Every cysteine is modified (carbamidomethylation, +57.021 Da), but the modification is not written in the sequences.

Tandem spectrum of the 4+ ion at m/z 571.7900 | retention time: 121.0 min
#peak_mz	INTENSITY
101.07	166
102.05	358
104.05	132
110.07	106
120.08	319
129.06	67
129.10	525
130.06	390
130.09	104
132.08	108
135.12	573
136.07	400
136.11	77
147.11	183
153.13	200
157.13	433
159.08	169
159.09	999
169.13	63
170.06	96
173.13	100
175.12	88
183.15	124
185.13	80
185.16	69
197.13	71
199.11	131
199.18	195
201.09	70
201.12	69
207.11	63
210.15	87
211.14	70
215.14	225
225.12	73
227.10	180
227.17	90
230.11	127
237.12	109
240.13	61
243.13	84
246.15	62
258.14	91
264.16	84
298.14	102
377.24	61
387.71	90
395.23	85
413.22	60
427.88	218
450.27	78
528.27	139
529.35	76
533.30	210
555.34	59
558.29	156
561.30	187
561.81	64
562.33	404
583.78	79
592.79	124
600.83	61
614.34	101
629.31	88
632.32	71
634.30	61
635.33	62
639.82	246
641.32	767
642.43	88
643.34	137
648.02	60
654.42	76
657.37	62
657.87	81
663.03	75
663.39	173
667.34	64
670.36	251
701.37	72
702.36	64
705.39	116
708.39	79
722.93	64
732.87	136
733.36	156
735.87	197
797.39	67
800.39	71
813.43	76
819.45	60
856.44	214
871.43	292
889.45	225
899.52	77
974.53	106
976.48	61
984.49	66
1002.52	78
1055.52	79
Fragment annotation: 175.12 y1+, 246.15 y2+, 533.30 y5+, 670.36 y6+, 856.44 y7+, 984.49 y8+, 1055.52 y9+, 528.27 y9++, 592.79 y10++, 641.32 y11++, 427.88 y11+++, 159.08 b2+, 614.34 b5+, 701.37 b6+, 889.45 b8+, 1002.52 b9+, 583.78 y10-H2O++, 732.87 y13-NH3++, 976.48 y17-NH3++, 871.43 b8-H2O+, 974.53 a9+, 298.14 int. PEA, 101.07 imm(Q), 102.05 imm(E), 110.07 imm(H), 159.09 imm(W), 733.36 y13-NH3++ isotope
Ranking:
* SARWLSTSIPEAQWHSSLAR isolated at M+1 | 0.90
PTMs: none
Elemental formula: C101H155N31O30
Protein match: Fatty acid synthase (FASN, P49327)
Position in protein: 709-728
Measured neutral mass: 2283.131 Da (M+1 peak)
Residues whose order the peaks leave open: S1-A2, R3-L5, T7-S8, S16-L18

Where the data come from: Organism: Homo sapiens. Protease used: trypsin. Acquired with HCD fragmentation.